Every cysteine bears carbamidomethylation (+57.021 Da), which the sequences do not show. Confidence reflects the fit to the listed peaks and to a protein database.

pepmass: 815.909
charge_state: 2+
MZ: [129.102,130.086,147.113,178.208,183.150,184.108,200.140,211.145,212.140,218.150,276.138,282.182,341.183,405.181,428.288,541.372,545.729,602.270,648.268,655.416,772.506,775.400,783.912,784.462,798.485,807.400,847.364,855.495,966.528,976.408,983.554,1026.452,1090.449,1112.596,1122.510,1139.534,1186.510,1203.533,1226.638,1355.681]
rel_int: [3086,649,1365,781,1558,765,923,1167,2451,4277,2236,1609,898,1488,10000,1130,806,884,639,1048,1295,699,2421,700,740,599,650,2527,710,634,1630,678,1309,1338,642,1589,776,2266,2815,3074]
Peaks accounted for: 147.113 is y1, 218.150 is y2, 428.288 is y4, 541.372 is y5, 655.416 is y6, 784.462 is y7, 855.495 is y8, 983.554 is y9, 1112.596 is y10, 1226.638 is y11, 1355.681 is y12, 276.138 is b2, 405.181 is b3, 648.268 is b5, 847.364 is b7, 976.408 is b8, 1090.449 is b9, 545.729 is b9^2, 1203.533 is b10, 602.270 is b10^2, 129.102 is y1-H2O, 130.086 is y1-NH3, 200.140 is y2-H2O, 966.528 is y9-NH3, 212.140 is b2-CH4SO, 341.183 is b3-CH4SO, 1026.452 is b9-CH4SO, 1139.534 is b10-CH4SO, 1186.510 is b10-NH3, 783.912 is prec-CH4SO^2, 807.400 is prec-NH3^2, 183.150 is int LP-CO, 211.145 is int LP, 282.182 is int PIA
Match: M[+15.9949]KENEQAENLPIAK
Confidence: 99%
Elemental formula: C68H115N19O25S
Cleavages seen: 11 of 13

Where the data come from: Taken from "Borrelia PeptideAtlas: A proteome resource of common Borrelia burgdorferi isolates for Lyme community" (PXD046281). The sample was prepared from Borreliella burgdorferi. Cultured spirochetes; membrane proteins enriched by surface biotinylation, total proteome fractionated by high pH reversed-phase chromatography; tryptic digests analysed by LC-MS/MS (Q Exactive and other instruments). The sample: run type: fraction series; strain: B31-5A4; extract: total proteome, high pH reversed-phase fractionation; fraction: fraction 7.